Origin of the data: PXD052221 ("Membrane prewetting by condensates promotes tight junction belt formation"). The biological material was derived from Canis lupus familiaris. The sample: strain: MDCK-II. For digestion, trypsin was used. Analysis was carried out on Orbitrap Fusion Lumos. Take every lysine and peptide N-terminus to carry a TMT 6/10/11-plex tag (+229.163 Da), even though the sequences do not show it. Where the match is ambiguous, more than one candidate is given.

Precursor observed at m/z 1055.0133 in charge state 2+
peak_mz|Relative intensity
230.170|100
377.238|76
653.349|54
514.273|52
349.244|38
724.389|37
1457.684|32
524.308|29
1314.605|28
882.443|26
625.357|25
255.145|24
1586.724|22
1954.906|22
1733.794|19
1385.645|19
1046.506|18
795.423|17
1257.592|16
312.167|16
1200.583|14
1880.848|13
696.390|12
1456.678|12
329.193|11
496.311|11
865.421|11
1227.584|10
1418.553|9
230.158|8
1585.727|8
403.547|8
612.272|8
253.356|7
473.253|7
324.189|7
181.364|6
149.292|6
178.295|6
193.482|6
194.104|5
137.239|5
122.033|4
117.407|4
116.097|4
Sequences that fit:
1) FFEAAGGSGSSPAAEGGAGPR (confident, 99%)
Theoretical neutral mass: 2108.0126 Da; Error: -0.3 ppm; Bonds covered: 9 of 20
What each peak is: y3 329.19, y6 514.27, y10 882.44, y15 1257.59, y16 1314.61, y17 1385.65, y18 1456.68, y19 1585.73, b1 377.24, b2 524.31, b3 653.35, b4 724.39, b5 795.42, b11 1227.58, y2-NH3 255.15, y3-NH3 312.17, y10-NH3 865.42, a1 349.24, a2 496.31, a3 625.36, a4 696.39, p-NH3++ 1046.51, tag ion 230.17